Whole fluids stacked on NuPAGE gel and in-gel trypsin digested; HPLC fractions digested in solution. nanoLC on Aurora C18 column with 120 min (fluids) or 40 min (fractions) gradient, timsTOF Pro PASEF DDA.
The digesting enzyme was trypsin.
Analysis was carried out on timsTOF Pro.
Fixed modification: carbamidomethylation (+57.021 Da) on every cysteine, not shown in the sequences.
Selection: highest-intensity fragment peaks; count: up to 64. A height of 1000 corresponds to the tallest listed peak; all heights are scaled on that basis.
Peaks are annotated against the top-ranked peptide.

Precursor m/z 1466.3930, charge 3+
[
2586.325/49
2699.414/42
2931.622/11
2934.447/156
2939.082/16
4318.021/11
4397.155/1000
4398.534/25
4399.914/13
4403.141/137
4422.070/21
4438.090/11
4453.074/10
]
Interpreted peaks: b(23) 2586.33 | b(24) +L 2699.41 | p 4397.16
Candidates:
1. ISDDKVQILELPYNGDDITMVLILPTEGTTLSEVM(ox)ENM(ox)K (55%)
Observed mass: 4396.157 Da